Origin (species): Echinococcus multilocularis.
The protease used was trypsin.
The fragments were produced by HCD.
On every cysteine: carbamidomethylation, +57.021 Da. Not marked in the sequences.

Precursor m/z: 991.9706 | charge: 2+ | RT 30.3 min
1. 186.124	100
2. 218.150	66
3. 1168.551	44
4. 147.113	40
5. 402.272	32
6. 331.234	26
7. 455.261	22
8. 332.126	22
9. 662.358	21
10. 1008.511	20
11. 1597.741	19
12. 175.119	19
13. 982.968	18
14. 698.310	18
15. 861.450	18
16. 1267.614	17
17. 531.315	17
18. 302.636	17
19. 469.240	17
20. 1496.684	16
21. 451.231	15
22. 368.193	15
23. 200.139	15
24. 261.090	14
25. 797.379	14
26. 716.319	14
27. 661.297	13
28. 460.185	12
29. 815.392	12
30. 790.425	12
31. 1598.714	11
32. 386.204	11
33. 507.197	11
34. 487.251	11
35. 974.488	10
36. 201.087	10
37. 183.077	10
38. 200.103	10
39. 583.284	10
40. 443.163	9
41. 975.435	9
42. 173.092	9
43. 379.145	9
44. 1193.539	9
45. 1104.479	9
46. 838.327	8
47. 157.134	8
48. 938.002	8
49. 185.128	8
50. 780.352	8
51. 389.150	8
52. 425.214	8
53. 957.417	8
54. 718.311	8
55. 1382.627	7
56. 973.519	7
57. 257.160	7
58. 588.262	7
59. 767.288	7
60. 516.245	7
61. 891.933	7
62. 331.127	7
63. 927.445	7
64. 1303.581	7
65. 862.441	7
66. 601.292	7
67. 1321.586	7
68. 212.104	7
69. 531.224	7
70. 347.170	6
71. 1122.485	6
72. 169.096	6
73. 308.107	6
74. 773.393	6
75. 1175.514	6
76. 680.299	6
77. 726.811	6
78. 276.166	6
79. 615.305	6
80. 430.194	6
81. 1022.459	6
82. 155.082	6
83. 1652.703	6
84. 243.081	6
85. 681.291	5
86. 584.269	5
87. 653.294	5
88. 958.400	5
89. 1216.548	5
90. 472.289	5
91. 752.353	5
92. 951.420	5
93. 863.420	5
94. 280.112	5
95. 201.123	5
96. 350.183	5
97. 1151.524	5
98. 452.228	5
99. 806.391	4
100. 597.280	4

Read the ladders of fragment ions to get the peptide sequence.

For the precursor at m/z 991.9706 in charge state 2+, the neutral mass is 1981.927 Da.

The y-ion series, read from the C-terminus, with a start of 19.018 (water plus a proton):
y1 147.113: +128.095 = K
y2 218.150: +71.037 = A
y3 331.234: +113.084 = L/I
y4 402.272: +71.038 = A
y5 531.315: +129.043 = E
y6 662.358: +131.043 = M
y7 790.425: +128.067 = Q
y8 861.450: +71.025 = A
y9 1008.511: +147.061 = F
y10 1168.551: +160.040 = C(+57.02)
y11 1267.614: +99.063 = V
y12 1382.627: +115.013 = D
y13 1496.684: +114.057 = N
y14 1597.741: +101.057 = T
Interval from the last y ion to the full peptide (MH+): 385.19 = an open gap

b ladder from the N-terminus, baseline proton = 1.007:
b2 201.087: +200.080 = a gap that fits A + E (order open)
b4 386.204: +185.117 = a gap that fits G + K (order open)
b5 487.251: +101.047 = T
b6 601.292: +114.041 = N
b7 716.319: +115.027 = D
b8 815.392: +99.073 = V
b9 975.435: +160.043 = C(+57.02)
b10 1122.485: +147.050 = F
b11 1193.539: +71.054 = A
b12 1321.586: +128.047 = Q
b? 1652.703: +331.117 = an open gap
(MH+ - H2O) less the final b ion: 312.22 = maybe R + R

Combined: [200.080][185.117]TNDVCFAQMEALAK. These steps give only the mass of each gap. L stands for leucine or isoleucine, which have the same mass.

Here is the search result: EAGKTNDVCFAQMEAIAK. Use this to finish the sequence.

200.080 Da is EA, whose residues add up to 200.080.
185.117 Da is GK, whose residues add up to 185.116.
Total: 1981.924 Da calculated, 1981.927 Da from the precursor.

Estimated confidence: very strong
Fragment ions:
186.124 → int GK
218.150 → y2
1168.551 → y10
147.113 → y1
402.272 → y4
331.234 → y3
332.126 → int MEA
662.358 → y6
1008.511 → y9
1597.741 → y14
982.968 → prec-H2O^2
698.310 → b7-H2O
861.450 → y8
1267.614 → y11
531.315 → y5
469.240 → b5-H2O
1496.684 → y13
368.193 → b4-H2O
200.139 → y2-H2O
261.090 → int ME
797.379 → b8-H2O
716.319 → b7
661.297 → b12^2
460.185 → int AQME
815.392 → b8
790.425 → y7
386.204 → b4
487.251 → b5
201.087 → b2
183.077 → b2-H2O
200.103 → int AQ
583.284 → b6-H2O
975.435 → b9
173.092 → a2
379.145 → int CFA
1193.539 → b11
1104.479 → b10-H2O
157.134 → int AI-CO
185.128 → int AI
389.150 → int QME
957.417 → b9-H2O
718.311 → b13-NH3^2
1382.627 → y12
257.160 → int AGK
588.262 → b11-H2O^2
891.933 → y16^2
331.127 → int TND
927.445 → y17^2
1303.581 → b12-H2O
601.292 → b6
1321.586 → b12
347.170 → int FAQ
1122.485 → b10
308.107 → int CF
773.393 → y7-NH3
1175.514 → b11-H2O
726.811 → b13^2
430.194 → int TNDV
1652.703 → b15
243.081 → int ME-H2O
584.269 → b6-NH3
958.400 → b9-NH3
863.420 → y15^2
280.112 → int CF-CO
201.123 → y2-NH3
1151.524 → y10-NH3